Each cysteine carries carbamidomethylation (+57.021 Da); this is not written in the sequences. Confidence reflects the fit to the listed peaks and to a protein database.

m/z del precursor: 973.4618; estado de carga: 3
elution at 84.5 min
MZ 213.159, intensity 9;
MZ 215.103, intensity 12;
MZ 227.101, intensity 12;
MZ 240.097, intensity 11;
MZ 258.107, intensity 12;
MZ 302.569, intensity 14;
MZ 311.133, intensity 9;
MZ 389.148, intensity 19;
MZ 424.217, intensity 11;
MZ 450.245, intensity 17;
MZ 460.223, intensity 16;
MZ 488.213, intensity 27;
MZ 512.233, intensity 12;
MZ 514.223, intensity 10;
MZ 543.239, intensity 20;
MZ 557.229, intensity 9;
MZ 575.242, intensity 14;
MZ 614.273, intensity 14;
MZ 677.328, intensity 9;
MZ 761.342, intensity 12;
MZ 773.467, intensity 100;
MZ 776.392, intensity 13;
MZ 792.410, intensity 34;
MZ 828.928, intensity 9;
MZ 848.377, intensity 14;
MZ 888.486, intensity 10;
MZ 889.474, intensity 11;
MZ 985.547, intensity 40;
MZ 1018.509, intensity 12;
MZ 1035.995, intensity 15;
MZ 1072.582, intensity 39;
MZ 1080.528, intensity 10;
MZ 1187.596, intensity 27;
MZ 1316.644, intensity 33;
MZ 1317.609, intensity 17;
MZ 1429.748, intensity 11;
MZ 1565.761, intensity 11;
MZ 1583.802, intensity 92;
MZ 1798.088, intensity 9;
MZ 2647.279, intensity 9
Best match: DVEQAAFSPGSM(+15.99)VPGIEDSPDPLLQFR (prob. 0.90)
Modified residues: oxidation on M12; Monoisotopic mass: 2917.3804 Da; Mass error: -5.8 ppm; Bonds covered: 14 of 26; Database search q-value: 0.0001; Source protein: Catalase core domain-containing protein (ASPBRDRAFT_208500, A0A1L9UDN4); Residues: 342-368; Stretches of unproven order: D1-V2, E3-A5, P9-V13, P14-G15, P22-L24, Q25-R27
Assigned peaks: 215.103 = b2, 240.097 = int EQ-H2O, 258.107 = int EQ, 389.148 = int PGSM(+15.99), 450.245 = y3, 488.213 = int PGSM(+15.99)V, 512.233 = int PGIED, 543.239 = b5, 614.273 = b6, 761.342 = b7, 773.467 = y6, 792.410 = y14^2, 848.377 = b8, 888.486 = y7, 985.547 = y8, 1035.995 = y19^2, 1072.582 = y9, 1187.596 = y10, 1316.644 = y11, 1429.748 = y12, 1583.802 = y14

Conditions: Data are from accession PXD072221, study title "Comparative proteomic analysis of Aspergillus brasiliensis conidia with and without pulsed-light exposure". Organism: Aspergillus brasiliensis CBS 101740. The sample: strain: CBS 101740; material: conidia; treatment: pulsed light; dose: 1.24 J/cm2. The protease used was trypsin. Measured on Q Exactive HF.